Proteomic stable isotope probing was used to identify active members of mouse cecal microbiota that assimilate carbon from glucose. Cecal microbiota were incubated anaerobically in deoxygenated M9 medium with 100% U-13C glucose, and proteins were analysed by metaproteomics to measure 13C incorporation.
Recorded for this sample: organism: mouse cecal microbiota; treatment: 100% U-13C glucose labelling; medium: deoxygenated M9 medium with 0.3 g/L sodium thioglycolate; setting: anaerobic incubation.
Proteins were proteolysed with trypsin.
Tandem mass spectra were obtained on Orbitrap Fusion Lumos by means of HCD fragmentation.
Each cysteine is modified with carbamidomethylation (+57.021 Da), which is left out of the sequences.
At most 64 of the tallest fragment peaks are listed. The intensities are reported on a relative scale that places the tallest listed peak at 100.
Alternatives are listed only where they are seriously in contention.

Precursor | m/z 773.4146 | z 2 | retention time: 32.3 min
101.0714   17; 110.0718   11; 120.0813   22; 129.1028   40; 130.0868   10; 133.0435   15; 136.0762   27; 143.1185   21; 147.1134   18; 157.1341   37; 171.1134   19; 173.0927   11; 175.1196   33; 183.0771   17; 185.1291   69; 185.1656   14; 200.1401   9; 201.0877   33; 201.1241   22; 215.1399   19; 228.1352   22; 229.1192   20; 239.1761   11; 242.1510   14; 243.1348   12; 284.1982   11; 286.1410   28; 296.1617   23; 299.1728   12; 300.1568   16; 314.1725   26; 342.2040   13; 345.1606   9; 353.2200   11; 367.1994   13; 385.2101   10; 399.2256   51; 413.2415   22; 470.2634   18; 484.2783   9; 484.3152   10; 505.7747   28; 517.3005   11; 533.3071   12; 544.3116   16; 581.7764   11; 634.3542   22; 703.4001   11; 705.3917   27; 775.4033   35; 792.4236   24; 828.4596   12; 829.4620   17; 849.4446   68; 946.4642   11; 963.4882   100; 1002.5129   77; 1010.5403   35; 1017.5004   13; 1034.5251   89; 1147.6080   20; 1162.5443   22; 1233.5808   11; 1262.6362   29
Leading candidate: IAVDLANGSATSTAVR (0.99)
Modifications: none
Monoisotopic mass: 1544.8158 Da
Share of listed intensity explained: 52%
Observed mass: 1544.815 Da
Order not shown by the fragments: I1-A2, S12-V15
Peaks accounted for: 175.1196 y1; 533.3071 y5; 634.3542 y6; 705.3917 y7; 792.4236 y8; 849.4446 y9; 963.4882 y10; 1034.5251 y11; 1147.6080 y12; 1262.6362 y13; 185.1291 b2; 284.1982 b3; 399.2256 b4; 775.4033 y8-17; 946.4642 y10-17; 1017.5004 y11-17; 157.1341 a2; 143.1185 AV-28 internal; 171.1134 AV internal; 173.0927 AT internal; 201.1241 DL-28 internal; 229.1192 DL internal; 286.1410 AVD internal; 299.1728 LAN internal; 300.1568 DLA internal